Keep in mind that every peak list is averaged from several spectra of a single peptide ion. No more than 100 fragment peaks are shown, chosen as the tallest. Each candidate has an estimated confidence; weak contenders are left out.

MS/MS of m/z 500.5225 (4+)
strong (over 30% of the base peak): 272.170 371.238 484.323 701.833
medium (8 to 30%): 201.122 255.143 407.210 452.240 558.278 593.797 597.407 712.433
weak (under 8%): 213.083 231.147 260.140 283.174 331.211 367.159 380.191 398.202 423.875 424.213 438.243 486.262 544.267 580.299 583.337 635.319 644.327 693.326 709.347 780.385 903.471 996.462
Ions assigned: 272.170: y2 +PR | 371.238: y3 +V | 484.323: y4 +L | 597.407: y5 +I | 712.433: y6 +D | 260.140: b2 +KM | 407.210: b3 +F | 903.471: b8 | 452.240: b8 2+ | 558.278: b10 2+ +PD | 593.797: b11 2+ +A | 644.327: b12 2+ +T | 701.833: b13 2+ +D | 255.143: y2-NH3 | 635.319: b12-H2O 2+ | 693.326: b13-NH3 2+ | 213.083: int. PD | 283.174: int. PGK | 398.202: int. PGKD
Likeliest peptide: KMFPGKDVPDATDILVPR
Confidence in the match: confident
Elemental formula: C90H147N23O26S; Calculated monoisotopic mass: 1998.0608 Da; Bond coverage: 10 of 17; Protein match: Polyamine oxidase 1 (MPAO1, O64411); Residues: 403-420; Protein's organism: Zea mays; Stretches of unproven order: K1-M2, P4-V8, P9-D10, P17-R18

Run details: This one is from Zea mays. Fragmentation | CID.